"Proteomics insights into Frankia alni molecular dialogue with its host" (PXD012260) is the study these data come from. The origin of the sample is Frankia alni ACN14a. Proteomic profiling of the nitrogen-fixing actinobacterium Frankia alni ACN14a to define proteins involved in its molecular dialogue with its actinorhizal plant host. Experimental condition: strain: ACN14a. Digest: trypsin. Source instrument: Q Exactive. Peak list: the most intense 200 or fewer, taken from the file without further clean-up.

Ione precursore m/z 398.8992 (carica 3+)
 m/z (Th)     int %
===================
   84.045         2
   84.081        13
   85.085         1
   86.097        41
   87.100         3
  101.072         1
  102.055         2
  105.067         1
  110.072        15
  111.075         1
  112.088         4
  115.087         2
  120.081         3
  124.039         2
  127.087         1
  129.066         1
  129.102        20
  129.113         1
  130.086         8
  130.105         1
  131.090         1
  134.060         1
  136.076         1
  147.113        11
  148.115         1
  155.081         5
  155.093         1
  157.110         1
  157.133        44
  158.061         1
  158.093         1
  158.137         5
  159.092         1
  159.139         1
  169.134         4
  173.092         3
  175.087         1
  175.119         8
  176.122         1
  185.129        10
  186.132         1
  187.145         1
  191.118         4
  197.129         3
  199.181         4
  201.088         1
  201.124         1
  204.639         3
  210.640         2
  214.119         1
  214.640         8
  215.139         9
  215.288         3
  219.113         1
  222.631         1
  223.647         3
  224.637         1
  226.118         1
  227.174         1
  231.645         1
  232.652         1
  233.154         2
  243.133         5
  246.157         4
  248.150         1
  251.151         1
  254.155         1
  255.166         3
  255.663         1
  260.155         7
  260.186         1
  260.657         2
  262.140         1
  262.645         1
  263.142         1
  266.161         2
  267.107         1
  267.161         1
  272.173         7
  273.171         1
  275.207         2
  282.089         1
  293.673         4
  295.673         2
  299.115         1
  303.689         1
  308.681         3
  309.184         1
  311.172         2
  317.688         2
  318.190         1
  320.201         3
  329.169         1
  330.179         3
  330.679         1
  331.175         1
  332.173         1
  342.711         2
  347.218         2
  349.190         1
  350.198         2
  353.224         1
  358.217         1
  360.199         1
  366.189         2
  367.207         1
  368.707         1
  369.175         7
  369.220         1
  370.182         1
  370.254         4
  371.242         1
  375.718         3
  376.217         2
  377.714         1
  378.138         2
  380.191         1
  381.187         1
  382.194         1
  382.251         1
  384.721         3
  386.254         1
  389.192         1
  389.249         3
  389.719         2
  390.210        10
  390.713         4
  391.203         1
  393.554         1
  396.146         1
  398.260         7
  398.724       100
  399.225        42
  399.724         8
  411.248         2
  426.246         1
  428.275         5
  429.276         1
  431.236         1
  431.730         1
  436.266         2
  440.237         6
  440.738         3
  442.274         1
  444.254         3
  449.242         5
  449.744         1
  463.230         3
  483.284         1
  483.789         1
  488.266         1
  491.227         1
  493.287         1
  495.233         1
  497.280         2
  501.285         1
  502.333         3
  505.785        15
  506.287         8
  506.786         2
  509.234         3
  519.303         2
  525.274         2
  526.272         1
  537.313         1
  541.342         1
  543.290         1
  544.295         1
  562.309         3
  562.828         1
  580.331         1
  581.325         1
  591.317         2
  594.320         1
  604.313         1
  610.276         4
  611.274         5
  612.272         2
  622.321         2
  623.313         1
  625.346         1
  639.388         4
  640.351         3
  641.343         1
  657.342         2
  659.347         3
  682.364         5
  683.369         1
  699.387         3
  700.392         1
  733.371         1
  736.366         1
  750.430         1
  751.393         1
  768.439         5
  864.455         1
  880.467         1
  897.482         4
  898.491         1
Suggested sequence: ALLEEHLNKK
Conf.: confident, 99%
Modified residues: none; Monoisotopic mass: 1193.6768 Da; Cleavages seen: 8 of 9; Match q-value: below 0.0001; Species: Frankia alni; Precursor neutral mass: 1193.676 Da
Annotated peaks: 157.133 a2 | 86.097 imm L/I | 129.102 y1-H2O | 110.072 imm H | 505.785 y8^2 | 84.081 imm K-NH3 | 147.113 y1 | 185.129 b2 | 215.139 internal LE-CO | 130.086 y1-NH3 | 506.287 y8^2 M+1 | 440.237 y7-H2O^2 | 158.137 a2 M+1 | 449.242 y7^2 | 243.133 internal LE | 768.439 y6 | 639.388 y5 | 199.181 internal LL-CO | 897.482 y7 | 389.249 y3 | 375.718 y6-H2O^2 | 320.201 y5^2 | 87.100 imm L/I M+1 | 509.234 internal LEEH | 384.721 y6^2 | 440.738 y7-H2O^2 M+1 | 502.333 y4 | 506.786 y8^2 M+2 | 84.045 imm E-H2O | 275.207 y2 | 376.217 y6-H2O^2 M+1 | 497.280 y8-NH3^2 | 102.055 imm E | 493.287 internal HLNK | 449.744 y7^2 M+1 | 898.491 y7 M+1 | 371.242 y3-H2O | 130.105 y1-H2O M+1 | 159.139 a2 M+2 | 267.107 internal EH | 131.090 y1-NH3 M+1 | 750.430 y6-H2O | 380.191 internal EHL | 251.151 internal HL | 186.132 b2 M+1 | 227.174 internal LL | 85.085 imm K-NH3 M+1 | 148.115 y1 M+1 | 111.075 imm H M+1